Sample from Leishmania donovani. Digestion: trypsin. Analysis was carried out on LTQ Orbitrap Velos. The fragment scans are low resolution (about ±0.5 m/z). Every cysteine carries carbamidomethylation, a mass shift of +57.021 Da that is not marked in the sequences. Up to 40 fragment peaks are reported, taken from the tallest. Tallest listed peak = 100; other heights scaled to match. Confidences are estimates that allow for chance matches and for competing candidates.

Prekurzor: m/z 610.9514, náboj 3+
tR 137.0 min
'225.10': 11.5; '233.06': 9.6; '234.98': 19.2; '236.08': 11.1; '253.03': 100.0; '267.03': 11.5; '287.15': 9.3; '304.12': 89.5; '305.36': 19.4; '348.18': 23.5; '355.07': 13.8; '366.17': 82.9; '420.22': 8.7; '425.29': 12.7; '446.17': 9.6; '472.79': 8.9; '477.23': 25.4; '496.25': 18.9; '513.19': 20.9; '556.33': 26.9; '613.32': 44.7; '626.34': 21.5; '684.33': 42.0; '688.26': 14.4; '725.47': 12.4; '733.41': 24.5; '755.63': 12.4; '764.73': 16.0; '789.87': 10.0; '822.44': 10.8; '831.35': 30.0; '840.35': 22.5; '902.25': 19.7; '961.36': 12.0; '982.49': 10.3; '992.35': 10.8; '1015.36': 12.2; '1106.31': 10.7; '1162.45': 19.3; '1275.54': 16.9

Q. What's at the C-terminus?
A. Arginine (R).

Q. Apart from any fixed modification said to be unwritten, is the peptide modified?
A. No.

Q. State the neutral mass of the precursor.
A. The m/z less the proton mass (1.00728), all multiplied by 3, is 1829.832 Da.

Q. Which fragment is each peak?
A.
- 225.10: a2
- 234.98: b2-H2O
- 253.03: b2
- 287.15: y2-NH3
- 304.12: y2
- 348.18: b3-H2O
- 366.17: b3
- 496.25: y8²⁺
- 513.19: b4
- 556.33: y4
- 613.32: y5
- 626.34: b5
- 684.33: y6
- 725.47: b6
- 733.41: y12²⁺
- 764.73: b13²⁺
- 789.87: y13²⁺
- 822.44: b7-H2O
- 831.35: y7
- 840.35: b7
- 1106.31: y9
- 1275.54: b11

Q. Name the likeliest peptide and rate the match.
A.
1) DHLFIVDCFAGHDER - very strong

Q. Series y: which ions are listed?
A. y2, y4, y5, y6, y7, y8, y9, y12 and y13.